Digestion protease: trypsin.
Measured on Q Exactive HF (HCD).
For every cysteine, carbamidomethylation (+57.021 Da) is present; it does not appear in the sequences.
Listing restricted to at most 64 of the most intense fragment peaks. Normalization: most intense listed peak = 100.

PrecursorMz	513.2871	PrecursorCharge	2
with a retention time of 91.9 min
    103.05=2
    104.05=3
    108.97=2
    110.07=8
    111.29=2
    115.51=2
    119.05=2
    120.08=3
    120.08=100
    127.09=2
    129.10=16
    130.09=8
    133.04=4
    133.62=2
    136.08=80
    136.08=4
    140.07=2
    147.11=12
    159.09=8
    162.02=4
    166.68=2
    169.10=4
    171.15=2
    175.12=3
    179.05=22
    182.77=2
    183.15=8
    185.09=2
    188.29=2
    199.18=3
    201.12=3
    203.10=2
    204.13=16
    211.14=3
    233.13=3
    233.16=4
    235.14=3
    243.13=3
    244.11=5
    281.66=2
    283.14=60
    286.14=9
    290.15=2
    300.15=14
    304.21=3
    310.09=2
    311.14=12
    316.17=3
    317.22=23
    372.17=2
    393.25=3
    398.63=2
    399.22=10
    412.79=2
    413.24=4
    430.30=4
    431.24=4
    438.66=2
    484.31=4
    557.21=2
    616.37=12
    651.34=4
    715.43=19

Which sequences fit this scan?
FYVGEIIGK, near certain

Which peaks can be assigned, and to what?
{"147.11": "y1 +K", "204.13": "y2 +G", "317.22": "y3 +I", "430.30": "y4 +I", "616.37": "y6 +GE", "715.43": "y7 +V", "311.14": "b2 +FY", "129.10": "y1-H2O", "130.09": "y1-NH3", "431.24": "y8-NH3(2+)", "283.14": "a2", "243.13": "int EI", "286.14": "int VGE", "300.15": "int GEI", "399.22": "int VGEI", "413.24": "int GEII", "120.08": "imm. F", "136.08": "imm. Y"}

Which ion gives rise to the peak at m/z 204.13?
Ion: y2. m/z: 204.13. Corresponds to the last 2 residues (GK), charge 1+.

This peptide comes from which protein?
ATP synthase F(0) complex subunit g, mitochondrial (ATP5MG, O75964), residues 87 to 95.

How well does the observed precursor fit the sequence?
Calculated m/z 513.2869 implies an error of +0.3 ppm.